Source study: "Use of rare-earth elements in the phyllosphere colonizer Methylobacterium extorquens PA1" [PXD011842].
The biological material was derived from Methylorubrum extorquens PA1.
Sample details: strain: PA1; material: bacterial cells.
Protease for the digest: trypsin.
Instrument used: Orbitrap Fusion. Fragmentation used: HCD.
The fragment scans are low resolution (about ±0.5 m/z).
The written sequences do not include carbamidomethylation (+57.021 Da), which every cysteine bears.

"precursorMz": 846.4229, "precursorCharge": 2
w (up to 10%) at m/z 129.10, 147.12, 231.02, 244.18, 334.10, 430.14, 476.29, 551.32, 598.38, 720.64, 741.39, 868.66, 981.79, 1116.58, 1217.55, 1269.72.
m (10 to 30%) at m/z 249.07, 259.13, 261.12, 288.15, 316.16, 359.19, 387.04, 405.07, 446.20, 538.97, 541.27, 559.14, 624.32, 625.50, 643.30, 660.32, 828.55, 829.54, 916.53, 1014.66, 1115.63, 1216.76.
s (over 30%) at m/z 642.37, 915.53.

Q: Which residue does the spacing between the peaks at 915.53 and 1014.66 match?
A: A residue mass of 99.07, that of valine (V), matches the observed gap of 99.13.

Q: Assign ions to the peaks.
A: 147.12 [y1 +K], 261.12 [y3 +GG], 446.20 [y5 +GQ], 642.37 [y7 +PV], 828.55 [y8 +W], 915.53 [y9 +S], 1014.66 [y10 +V], 1115.63 [y11 +T], 1216.76 [y12 +T], 334.10 [b3 +EFG], 405.07 [b4 +A], 476.29 [b5 +A], 129.10 [y1-H2O], 244.18 [y3-NH3], 624.32 [y7-H2O], 625.50 [y7-NH3], 1269.72 [y13-H2O], 259.13 [b2-H2O], 316.16 [b3-H2O], 387.04 [b4-H2O], 559.14 [b6-H2O], 660.32 [b7-H2O], 249.07 [a2], 643.30 [y7 isotope], 829.54 [y8 isotope], 916.53 [y9 isotope], 1116.58 [y11 isotope]

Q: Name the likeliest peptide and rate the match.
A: EFGAATTVSWPVGQGGK
Estimated probability: 0.99
Close rivals: none

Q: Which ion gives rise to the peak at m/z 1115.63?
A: At m/z 1115.63 the ion is y11, which denotes the last 11 residues (TVSWPVGQGGK), charge 1+.

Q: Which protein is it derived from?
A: Phosphate-binding protein PstS (pstS, A0A2N9AIF1), residues 183 to 199 (not unique: other genes encoding it, 1).

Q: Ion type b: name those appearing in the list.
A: b3, b4 and b5.